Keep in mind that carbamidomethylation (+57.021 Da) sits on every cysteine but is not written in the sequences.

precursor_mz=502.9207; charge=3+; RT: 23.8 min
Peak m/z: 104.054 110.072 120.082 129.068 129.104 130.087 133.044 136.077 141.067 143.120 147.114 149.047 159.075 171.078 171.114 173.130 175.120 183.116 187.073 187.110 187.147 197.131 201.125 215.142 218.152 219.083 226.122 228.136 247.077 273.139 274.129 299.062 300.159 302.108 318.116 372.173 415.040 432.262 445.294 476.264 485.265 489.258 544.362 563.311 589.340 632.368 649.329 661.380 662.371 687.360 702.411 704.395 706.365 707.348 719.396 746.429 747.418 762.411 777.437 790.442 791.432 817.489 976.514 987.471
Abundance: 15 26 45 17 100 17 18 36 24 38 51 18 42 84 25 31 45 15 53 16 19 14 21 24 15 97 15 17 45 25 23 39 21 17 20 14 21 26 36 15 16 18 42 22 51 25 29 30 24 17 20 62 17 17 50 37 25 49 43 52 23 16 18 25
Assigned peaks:
  129.104 y1-H2O
  219.083 a2
  790.442 y8
  147.114 y1
  719.396 y7
  247.077 b2
  110.072 H immonium
  662.371 y6
  201.125 y2-NH3
  318.116 b3
  976.514 y9
  228.136 internal-GGL
  130.087 y1-NH3
  104.054 M immonium
  218.152 y2
  372.173 internal-NWA
What it could be:
- DMAVNWAGGLHHAK | 99%
Modifications: none
Monoisotopic mass: 1505.7198 Da
Matched intensity: 30%
Backbone bonds with an ion: 8 of 13
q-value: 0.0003
From protein: Histone deacetylase 2 (HDAC2, Q92769)
Residues: 131-144
Termini: one end was not made by the enzyme

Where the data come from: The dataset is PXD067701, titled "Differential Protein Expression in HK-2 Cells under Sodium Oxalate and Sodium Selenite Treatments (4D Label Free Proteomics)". Biological source: Homo sapiens. Sample conditions: strain: HK-2; material: cells. enzyme=trypsin. Instrument = Q Exactive; fragmentation = HCD.